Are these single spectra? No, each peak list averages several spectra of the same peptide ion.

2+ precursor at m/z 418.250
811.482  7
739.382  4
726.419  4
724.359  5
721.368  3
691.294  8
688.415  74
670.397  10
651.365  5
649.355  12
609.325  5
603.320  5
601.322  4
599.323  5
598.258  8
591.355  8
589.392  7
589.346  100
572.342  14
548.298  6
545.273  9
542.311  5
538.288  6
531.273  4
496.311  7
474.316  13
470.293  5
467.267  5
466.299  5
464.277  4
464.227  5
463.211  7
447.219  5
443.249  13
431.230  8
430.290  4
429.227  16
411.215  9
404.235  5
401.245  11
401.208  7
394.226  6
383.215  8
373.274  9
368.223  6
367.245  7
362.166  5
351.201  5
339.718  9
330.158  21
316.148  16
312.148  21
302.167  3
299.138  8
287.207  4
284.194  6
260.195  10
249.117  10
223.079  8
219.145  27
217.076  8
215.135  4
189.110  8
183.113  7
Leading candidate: FVDTLLK 0.98
PTMs: none; Explained intensity: 54%; Backbone bonds with an ion: 5 of 6; Order not fixed by the main ion series: L6-K7
Ions assigned: 215.135: internal TL, 217.076: internal DT, 219.145: a2, 260.195: y2, 312.148: internal DTL-H2O, 316.148: internal VDT, 330.158: internal DTL, 362.166: b3, 373.274: y3, 429.227: internal VDTL, 443.249: internal DTLL, 463.211: b4, 474.316: y4, 589.346: y5, 670.397: y6-H2O, 688.415: y6

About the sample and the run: Source species: Zea mays. MS2 fragmentation method: CID.